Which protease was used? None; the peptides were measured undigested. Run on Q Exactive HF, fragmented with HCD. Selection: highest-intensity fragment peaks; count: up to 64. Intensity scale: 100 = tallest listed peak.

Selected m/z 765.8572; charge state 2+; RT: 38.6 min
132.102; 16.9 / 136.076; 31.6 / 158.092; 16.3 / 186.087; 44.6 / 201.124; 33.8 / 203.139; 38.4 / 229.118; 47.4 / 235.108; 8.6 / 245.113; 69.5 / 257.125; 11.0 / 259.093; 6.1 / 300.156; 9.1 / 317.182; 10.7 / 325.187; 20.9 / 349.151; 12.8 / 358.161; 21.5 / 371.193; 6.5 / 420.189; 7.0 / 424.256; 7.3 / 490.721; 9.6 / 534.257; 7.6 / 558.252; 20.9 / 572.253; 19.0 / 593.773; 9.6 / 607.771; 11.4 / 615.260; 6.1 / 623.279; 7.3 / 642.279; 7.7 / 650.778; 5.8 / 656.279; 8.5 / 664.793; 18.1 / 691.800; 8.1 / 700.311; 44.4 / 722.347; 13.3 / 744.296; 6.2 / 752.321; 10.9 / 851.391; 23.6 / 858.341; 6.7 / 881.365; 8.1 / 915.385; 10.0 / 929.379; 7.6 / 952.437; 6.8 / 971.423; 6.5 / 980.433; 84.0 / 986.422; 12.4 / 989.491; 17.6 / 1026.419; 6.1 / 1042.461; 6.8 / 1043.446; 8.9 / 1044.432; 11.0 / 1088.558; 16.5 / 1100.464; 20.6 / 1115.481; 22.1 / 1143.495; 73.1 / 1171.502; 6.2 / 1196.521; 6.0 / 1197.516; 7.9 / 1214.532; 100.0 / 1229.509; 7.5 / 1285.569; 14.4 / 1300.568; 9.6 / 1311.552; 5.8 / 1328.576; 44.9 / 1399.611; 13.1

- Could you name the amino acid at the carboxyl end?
  L/I = leucine or isoleucine.

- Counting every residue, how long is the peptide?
  The peptide is 13 residues long.

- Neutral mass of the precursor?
  Take the m/z, subtract 1.00728, multiply what remains by 2, and you get 1529.700 Da.

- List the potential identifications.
  VEEINHEEYANAL
Confidence in the match: almost certain, 99%

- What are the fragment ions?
  132.10 y1 | 136.08 imm(Y) | 158.09 int AN-CO | 186.09 int AN | 201.12 a2 | 203.14 y2 | 229.12 b2 | 235.11 int YA | 257.13 int ANA | 259.09 int EE | 300.16 y3-NH3 | 317.18 y3 | 349.15 int YAN | 358.16 b3 | 371.19 y4-NH3 | 420.19 int YANA | 490.72 b8++ | 534.26 y5-NH3 | 572.25 b9++ | 607.77 b10++ | 656.28 b11-NH3++ | 664.79 b11++ | 691.80 b12-NH3++ | 700.31 b12++ | 722.35 b6 | 851.39 b7 | 952.44 a8 | 980.43 b8 | 1042.46 y9-H2O | 1043.45 y9-NH3 | 1143.50 b9 | 1196.52 b10-H2O | 1197.52 b10-NH3 | 1214.53 b10 | 1285.57 y11-NH3 | 1311.55 b11-NH3 | 1328.58 b11 | 1399.61 b12

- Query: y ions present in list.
  y1, y2 and y3.

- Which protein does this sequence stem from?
  Plastocyanin (LOC112274486, A9RT82), residues 122 to 134.

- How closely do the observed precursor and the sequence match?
  The theoretical m/z is 765.8572, which gives an error of 0.0 ppm.

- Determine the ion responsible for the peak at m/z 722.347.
  m/z 722.347 is due to b6, that is, the first 6 residues (VEEINH), charge 1+.